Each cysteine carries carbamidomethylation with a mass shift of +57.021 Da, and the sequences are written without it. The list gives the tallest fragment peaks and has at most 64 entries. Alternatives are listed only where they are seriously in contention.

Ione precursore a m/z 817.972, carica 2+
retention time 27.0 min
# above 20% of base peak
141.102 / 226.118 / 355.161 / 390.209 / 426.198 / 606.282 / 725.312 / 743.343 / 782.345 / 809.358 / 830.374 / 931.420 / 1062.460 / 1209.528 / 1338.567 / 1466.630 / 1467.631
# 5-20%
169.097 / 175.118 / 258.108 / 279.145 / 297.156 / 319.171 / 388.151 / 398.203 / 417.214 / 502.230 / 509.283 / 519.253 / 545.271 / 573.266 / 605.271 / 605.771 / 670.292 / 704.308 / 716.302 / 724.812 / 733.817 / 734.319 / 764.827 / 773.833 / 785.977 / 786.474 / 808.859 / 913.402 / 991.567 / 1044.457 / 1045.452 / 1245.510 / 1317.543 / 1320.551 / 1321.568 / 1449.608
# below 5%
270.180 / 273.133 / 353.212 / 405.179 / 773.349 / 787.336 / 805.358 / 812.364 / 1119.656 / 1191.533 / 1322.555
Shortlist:
1) GLVM(ox)VKPGSIKPHQK 90%
Modified residues: oxidation on M4; Calculated monoisotopic mass: 1633.9338 Da; Explained intensity: 5%; Backbone bonds with an ion: 5 of 14; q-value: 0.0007; Organism: Homo sapiens; Precursor neutral mass: 1633.929 Da; Order not fixed by the main ion series: G1-V3, P7-K11, P12-K15
Identified fragments: y9 = 991.57, y4 = 509.28, b4 = 417.21, prec-64^2 M+1 = 786.47, prec-64^2 = 785.98, b3 = 270.18, y10 = 1119.66

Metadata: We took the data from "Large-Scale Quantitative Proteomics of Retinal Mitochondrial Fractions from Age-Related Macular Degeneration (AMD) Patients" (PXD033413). The sample was prepared from Homo sapiens. Experimental condition: material: retinal pigment epithelium, organelle-enriched fraction; clinical group: no AMD (Minnesota Grading System stage 1). Digestion was done with trypsin. Instrument = Orbitrap Fusion Lumos.